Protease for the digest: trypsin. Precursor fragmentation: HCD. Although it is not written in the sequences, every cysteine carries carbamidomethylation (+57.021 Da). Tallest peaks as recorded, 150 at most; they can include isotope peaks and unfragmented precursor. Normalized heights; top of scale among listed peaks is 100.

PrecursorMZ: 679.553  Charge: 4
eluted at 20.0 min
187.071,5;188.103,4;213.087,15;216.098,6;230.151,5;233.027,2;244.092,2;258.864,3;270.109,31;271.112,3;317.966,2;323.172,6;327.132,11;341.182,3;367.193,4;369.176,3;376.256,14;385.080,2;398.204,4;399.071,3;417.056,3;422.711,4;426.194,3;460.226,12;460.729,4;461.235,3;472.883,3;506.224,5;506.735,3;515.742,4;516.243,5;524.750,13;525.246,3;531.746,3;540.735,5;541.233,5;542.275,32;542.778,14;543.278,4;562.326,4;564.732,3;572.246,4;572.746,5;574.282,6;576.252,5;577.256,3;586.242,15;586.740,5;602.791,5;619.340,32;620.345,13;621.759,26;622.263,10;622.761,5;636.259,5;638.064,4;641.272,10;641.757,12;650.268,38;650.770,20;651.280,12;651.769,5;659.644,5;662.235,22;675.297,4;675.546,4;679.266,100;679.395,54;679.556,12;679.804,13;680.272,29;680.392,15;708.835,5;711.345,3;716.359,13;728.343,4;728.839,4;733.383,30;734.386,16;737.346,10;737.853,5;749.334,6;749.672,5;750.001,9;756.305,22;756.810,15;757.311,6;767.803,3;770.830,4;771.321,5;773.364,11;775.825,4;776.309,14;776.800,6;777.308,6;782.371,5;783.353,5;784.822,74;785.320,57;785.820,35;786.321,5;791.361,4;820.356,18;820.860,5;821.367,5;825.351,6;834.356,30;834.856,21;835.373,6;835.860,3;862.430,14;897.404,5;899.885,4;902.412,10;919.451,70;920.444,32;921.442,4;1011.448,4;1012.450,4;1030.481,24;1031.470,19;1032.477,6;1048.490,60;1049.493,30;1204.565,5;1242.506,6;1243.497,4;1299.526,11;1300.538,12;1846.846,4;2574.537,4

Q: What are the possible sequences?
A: {"NTMARHADNCAGPDGVEGENGGETKK": "99%"}

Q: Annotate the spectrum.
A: 187.07: internal-AD | 188.10: a2 | 213.09: internal-PD | 216.10: b2 | 230.15: internal-TK | 244.09: internal-EN | 270.11: internal-GPD | 271.11: internal-GPD isotope | 327.13: internal-GPDG | 367.19: y7²⁺ | 369.18: internal-PDGV | 376.26: y3 | 422.71: y8-H2O²⁺ | 460.23: y9²⁺ | 460.73: y9²⁺ isotope | 461.24: y9²⁺ 2nd isotope | 472.88: y14³⁺ | 506.22: b9²⁺ | 515.74: y10-H2O²⁺ | 516.24: y10-NH3²⁺ | 524.75: y10²⁺ | 525.25: y10²⁺ isotope | 562.33: y5 | 574.28: b5 | 586.24: b10²⁺ | 586.74: b10²⁺ isotope | 602.79: y12²⁺ | 619.34: y6 | 620.35: y6 isotope | 621.76: b11²⁺ | 622.26: b11²⁺ isotope | 622.76: b11²⁺ 2nd isotope | 641.27: b12-H2O²⁺ | 641.76: b12-NH3²⁺ | 650.27: b12²⁺ | 650.77: b12²⁺ isotope | 675.30: precursor-NH3⁴⁺ | 675.55: precursor-NH3⁴⁺ isotope | 679.56: precursor⁴⁺ | 679.80: precursor⁴⁺ isotope | 708.84: y14²⁺ | 711.35: b6 | 716.36: y7-NH3 | 728.34: y15-H2O²⁺ | 728.84: y15-H2O²⁺ isotope | 733.38: y7 | 734.39: y7 isotope | 737.35: y15²⁺ | 737.85: y15²⁺ isotope | 756.31: b14²⁺ | 756.81: b14²⁺ isotope | 757.31: b14²⁺ 2nd isotope | 775.83: b15-H2O²⁺ | 776.31: b15-NH3²⁺ | 782.37: b7 | 784.82: b15²⁺ | 785.32: b15²⁺ isotope | 785.82: b15²⁺ 2nd isotope | 786.32: b15²⁺ 3rd isotope | 825.35: b16-H2O²⁺ | 834.36: b16²⁺ | 834.86: b16²⁺ isotope | 862.43: y8 | 897.40: b8 | 902.41: y9-NH3 | 919.45: y9 | 1011.45: b9 | 1012.45: b9 isotope | 1030.48: y10-H2O | 1031.47: y10-NH3 | 1032.48: y10-NH3 isotope | 1048.49: y10 | 1049.49: y10 isotope | 1204.57: y12 | 1242.51: b11 | 1299.53: b12 | 1300.54: b12 isotope

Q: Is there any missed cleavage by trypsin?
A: The chain stayed uncut after R5 and K25, which makes 2.

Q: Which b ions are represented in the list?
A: b2, b5, b6, b7, b8, b9, b10, b11, b12, b14, b15 and b16.

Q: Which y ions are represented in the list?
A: y3, y5, y6, y7, y8, y9, y10, y12, y14 and y15.

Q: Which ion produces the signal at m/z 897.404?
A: Assignment for m/z 897.404: b8, i.e. the first 8 residues (NTMARHAD), charge 1+.